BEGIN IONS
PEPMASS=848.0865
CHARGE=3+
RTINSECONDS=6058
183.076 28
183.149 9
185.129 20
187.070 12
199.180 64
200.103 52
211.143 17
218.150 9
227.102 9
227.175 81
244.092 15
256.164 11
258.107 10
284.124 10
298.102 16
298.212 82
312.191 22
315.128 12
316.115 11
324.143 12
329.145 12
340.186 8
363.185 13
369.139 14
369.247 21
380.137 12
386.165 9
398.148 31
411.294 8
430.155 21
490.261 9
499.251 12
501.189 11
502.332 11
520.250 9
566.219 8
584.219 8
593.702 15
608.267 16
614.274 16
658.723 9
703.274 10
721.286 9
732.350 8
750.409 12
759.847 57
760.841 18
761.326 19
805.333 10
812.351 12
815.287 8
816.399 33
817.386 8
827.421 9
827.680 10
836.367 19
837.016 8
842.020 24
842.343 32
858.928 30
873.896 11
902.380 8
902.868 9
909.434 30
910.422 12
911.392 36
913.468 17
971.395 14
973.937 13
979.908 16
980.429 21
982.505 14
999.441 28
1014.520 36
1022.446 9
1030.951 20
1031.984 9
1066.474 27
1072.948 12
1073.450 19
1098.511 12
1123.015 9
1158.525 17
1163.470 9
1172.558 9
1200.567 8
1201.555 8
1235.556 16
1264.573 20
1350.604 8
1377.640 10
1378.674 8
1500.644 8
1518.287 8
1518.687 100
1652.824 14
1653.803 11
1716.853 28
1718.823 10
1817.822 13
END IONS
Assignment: ILALANEADIPADHVYEVNMSEK
Posterior probability: 0.99
PTMs: none
Backbone bonds with an ion: 16 of 22
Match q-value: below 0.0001
Source protein: Membrane metalloprotease (BATR1942_02755, A0ABM5LUM2)
Location: 217-239
Protein's organism: Bacillus atrophaeus
Peak labels:
199.180 → a2
227.175 → b2
256.164 → internal-ALA
284.124 → internal-PAD
298.102 → internal-EAD-H2O
298.212 → b3
315.128 → internal-ANE
316.115 → internal-EAD
363.185 → y3
369.247 → internal-LALA
411.294 → b4
430.155 → internal-NEAD
520.250 → internal-PADHV
608.267 → y5
759.847 → y13++
816.399 → y14++
836.367 → y7
873.896 → y15++
909.434 → y16++
973.937 → y17++
999.441 → y8
1022.446 → y18-NH3++
1030.951 → y18++
1066.474 → y19++
1098.511 → y9
1123.015 → y20++
1158.525 → y21++
1235.556 → y10
1350.604 → y11
1500.644 → y13-H2O
1518.687 → y13
1817.822 → y16
Looks chimeric with: AQEGEPLTPELLSSM[Oxidation]YYDLNKK (3+), giving b2 200.103, b3 329.145, b4 386.165, y4 502.332, y10 1264.573

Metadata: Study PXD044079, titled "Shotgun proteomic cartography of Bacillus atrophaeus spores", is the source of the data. The specimen is from Bacillus atrophaeus ATCC 9372. Sample details: strain: ATCC 9372; material: spores; extract: SDS-PAGE single band, trypsin digest. Peptides were generated by digestion with trypsin. Acquisition was done on Q Exactive HF.